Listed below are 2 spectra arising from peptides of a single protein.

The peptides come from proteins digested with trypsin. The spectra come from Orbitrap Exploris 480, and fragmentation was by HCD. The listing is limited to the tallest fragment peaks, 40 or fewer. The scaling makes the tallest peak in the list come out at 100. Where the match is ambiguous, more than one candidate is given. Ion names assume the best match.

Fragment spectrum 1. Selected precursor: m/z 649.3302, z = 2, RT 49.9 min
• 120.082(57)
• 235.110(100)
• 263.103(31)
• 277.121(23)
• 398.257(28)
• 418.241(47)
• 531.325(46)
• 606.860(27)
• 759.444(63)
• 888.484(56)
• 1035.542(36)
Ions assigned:
mz,ion
120.082,imm(F)
235.110,a2
263.103,b2
277.121,int(FE)
418.241,y4
531.325,y5
759.444,y7
888.484,y8
1035.542,y9
Peptide matches:
1) DFFEDLLAATR (firm)

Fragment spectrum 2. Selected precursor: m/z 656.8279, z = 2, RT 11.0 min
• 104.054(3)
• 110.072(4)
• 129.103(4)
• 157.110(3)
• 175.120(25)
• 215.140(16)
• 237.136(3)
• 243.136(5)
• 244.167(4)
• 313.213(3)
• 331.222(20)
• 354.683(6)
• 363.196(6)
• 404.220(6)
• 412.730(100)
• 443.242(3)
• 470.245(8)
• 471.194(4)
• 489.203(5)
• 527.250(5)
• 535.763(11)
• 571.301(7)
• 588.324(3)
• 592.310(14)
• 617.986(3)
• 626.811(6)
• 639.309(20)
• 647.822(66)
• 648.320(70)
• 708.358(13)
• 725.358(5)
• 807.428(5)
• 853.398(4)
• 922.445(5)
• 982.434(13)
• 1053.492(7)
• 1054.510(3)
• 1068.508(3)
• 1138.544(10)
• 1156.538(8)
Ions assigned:
mz,ion
104.054,imm(M)
110.072,imm(H)
157.110,y1-H2O
175.120,y1
215.140,a2
237.136,int(VH)
243.136,b2
313.213,y2-H2O
331.222,y2
354.683,y5-NH3²⁺
363.196,y5²⁺
404.220,y6-NH3²⁺
412.730,y6²⁺
443.242,y3-NH3
470.245,y7²⁺
471.194,b4-H2O
489.203,b4
527.250,y8-NH3²⁺
535.763,y8²⁺
571.301,y4-NH3
588.324,y4
592.310,y9²⁺
647.822,precursor-H2O²⁺
648.320,precursor-NH3²⁺
708.358,y5-NH3
807.428,y6-NH3
853.398,b7
922.445,y7-NH3
982.434,b8
1053.492,y8-NH3
1138.544,b9
Peptide matches:
1) EIMDVHQERR (firm)

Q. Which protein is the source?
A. Aminotransferase (C3Y92_13280, A0A4P6HN30, Solidesulfovibrio carbinolicus).

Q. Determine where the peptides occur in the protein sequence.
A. DFFEDLLAATR (150-160), EIMDVHQERR (292-301).

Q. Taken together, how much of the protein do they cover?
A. Sequence coverage: 21/390 residues, 5%.